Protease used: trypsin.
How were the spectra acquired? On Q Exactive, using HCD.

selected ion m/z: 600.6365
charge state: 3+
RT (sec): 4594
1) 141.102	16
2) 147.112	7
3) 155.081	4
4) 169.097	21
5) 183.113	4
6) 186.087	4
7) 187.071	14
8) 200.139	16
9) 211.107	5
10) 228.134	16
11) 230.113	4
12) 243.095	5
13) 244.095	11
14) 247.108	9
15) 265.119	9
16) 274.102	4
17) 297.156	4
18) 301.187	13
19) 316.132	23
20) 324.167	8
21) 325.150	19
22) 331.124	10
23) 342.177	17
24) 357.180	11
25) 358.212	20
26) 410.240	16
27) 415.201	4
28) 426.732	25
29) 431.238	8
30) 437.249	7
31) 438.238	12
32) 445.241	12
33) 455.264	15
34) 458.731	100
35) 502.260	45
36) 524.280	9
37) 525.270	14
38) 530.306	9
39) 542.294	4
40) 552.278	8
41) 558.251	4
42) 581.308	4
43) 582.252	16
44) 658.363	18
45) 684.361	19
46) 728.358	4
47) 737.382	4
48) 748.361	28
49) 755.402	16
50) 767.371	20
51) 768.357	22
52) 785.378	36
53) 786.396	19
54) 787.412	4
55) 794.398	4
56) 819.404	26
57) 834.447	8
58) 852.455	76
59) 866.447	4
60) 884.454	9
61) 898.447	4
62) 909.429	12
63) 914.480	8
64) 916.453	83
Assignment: QVNISGEGVPAM[+15.9949]VGSGPGK (prob. 99%)
PTMs: oxidation on M12 | Mass error: -0.4 ppm | Backbone bonds with an ion: 14 of 18 | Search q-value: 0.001 | Observed mass: 1798.888 Da | Order taken from the database: Q1-V2, G6-E7, M12-V13, P17-G18
Explained peaks: 141.102 (internal PA-CO); 147.112 (y1); 155.081 (internal GP); 169.097 (internal PA); 187.071 (internal GE); 200.139 (a2); 211.107 (b2-NH3); 228.134 (b2); 244.095 (internal GEG); 274.102 (internal SGE); 301.187 (y3); 316.132 (internal PAM[+15.9949]); 324.167 (b3-H2O); 325.150 (b3-NH3); 331.124 (internal SGEG); 342.177 (b3); 358.212 (y4); 415.201 (internal VPAM[+15.9949]); 426.732 (y10-CH4SO++); 437.249 (b4-H2O); 438.238 (b4-NH3); 445.241 (y5); 455.264 (b4); 458.731 (y10++); 502.260 (y6); 524.280 (b5-H2O); 525.270 (b5-NH3); 542.294 (b5); 581.308 (b6-H2O); 728.358 (b7); 748.361 (y8); 755.402 (y9-CH4SO); 767.371 (b8-H2O); 768.357 (b8-NH3); 785.378 (b8); 819.404 (y9); 852.455 (y10-CH4SO); 866.447 (b9-H2O); 884.454 (b9); 898.447 (y10-H2O); 916.453 (y10)